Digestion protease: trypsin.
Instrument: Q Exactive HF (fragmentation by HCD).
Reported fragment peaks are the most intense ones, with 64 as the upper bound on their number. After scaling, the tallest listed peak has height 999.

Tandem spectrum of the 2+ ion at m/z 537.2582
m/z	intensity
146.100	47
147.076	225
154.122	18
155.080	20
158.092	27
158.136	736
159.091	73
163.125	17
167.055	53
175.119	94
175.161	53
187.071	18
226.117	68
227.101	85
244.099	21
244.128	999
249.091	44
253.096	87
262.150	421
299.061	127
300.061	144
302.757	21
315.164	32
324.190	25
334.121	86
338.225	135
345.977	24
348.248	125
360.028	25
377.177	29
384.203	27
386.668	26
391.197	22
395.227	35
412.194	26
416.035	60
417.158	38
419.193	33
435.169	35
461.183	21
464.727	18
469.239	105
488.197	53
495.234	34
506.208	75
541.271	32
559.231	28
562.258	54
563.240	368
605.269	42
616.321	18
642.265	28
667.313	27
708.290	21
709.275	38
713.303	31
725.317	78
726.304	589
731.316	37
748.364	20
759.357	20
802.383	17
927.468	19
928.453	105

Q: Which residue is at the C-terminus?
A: Glutamine [Q].

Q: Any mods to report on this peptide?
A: Yes, the peptide bears oxidation on M2.

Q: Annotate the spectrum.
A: 147.076 -> y1 | 159.091 -> imm(W) | 226.117 -> y2-H2O | 227.101 -> y2-NH3 | 244.128 -> y2 | 315.164 -> y3 | 334.121 -> b2 | 417.158 -> b3-H2O | 419.193 -> internal-M[+15.9949]TAV | 435.169 -> b3 | 469.239 -> y5 | 488.197 -> b4-H2O | 506.208 -> b4 | 541.271 -> b5-CH4SO | 605.269 -> b5 | 759.357 -> b7

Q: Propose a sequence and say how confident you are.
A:
1. WM[+15.9949]TAVPGAPQ - 0.95

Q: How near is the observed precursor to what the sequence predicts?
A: Calculated m/z: 537.2579; error: +0.6 ppm.

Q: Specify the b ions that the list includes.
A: b2, b3, b4, b5 and b7.

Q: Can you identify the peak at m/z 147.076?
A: For m/z 147.076, the assignment is y1: the last residue (Q), charge 1+.